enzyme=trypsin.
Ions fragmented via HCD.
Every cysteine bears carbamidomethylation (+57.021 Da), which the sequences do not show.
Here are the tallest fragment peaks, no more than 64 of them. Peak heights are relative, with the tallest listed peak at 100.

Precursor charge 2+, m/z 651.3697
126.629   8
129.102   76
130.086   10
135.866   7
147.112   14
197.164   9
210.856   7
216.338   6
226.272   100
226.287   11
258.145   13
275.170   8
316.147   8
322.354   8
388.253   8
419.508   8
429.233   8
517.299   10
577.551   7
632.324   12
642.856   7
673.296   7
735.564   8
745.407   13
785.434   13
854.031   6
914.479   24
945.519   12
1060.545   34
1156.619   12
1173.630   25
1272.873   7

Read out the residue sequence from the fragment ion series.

Precursor neutral mass is 1300.725 Da (m/z 651.3697, charge state 2+).

Here is the y series, read from the C-terminus and starting from water plus a proton (19.018):
y1 147.112: +128.094 = K
y2 275.170: +128.058 = Q
y3 388.253: +113.083 = L/I
y4 517.299: +129.046 = E
y5 632.324: +115.025 = D
y6 745.407: +113.083 = L/I
y8 945.519: +200.112 = maybe L/I + S, or T + V; order not shown
y9 1060.545: +115.026 = D
y10 1173.630: +113.085 = L/I
Beyond the last y ion, up to the whole peptide (MH+): 128.10 = K

b ladder from the N-terminus, baseline proton = 1.007:
b? 785.434: +784.427 = a gap that this step does not resolve
b? 914.479: +129.045 = E
MH+ - H2O - last b ion: 369.24 = a gap that this step does not resolve

What the steps support is KLD[200.112]LDELQK; they leave the rest open. Leu and Ile weigh the same, so both are written L.

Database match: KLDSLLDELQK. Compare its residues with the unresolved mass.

200.112 Da is SL, whose residues add up to 200.116.
Peptide mass: 1300.724 Da (calculated).

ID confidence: almost certain
Fragment matches: 129.102: y1-H2O, 1060.545: y9, 1173.630: y10, 914.479: b8, 147.112: y1, 745.407: y6, 258.145: y2-NH3, 785.434: b7, 945.519: y8, 632.324: y5, 517.299: y4, 130.086: y1-NH3, 275.170: y2, 316.147: int. LDS, 429.233: int. LDSL, 388.253: y3, 642.856: prec-NH3 2+